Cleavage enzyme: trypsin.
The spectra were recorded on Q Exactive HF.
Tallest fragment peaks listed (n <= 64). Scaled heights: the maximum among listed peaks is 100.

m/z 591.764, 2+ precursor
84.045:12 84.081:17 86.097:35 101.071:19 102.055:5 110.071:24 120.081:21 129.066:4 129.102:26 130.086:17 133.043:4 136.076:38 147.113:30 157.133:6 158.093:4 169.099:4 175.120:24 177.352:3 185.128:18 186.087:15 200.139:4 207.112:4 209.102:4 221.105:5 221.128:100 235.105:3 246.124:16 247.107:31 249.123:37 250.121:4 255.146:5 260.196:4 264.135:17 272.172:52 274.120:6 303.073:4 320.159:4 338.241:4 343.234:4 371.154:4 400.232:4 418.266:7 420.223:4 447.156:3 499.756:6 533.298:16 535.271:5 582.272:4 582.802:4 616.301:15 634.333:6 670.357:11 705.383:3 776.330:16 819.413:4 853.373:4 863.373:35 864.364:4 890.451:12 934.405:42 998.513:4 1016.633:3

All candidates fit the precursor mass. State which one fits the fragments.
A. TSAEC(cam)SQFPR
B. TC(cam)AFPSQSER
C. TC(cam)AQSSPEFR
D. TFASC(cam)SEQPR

D

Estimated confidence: 0.99
Peak assignments: a2 at 221.128 | y2 at 272.172 | y8 at 934.405 | b2 at 249.123 | y7 at 863.373 | y1 at 175.120 | imm. F at 120.081 | imm. Q at 101.071 | y6 at 776.330 | y5 at 616.301 | imm. E-H2O at 84.045 | imm. E at 102.055 | y2-NH3 at 255.146 | y1-NH3 at 158.093 | imm. C(cam) at 133.043 | b3 at 320.159 | y3 at 400.232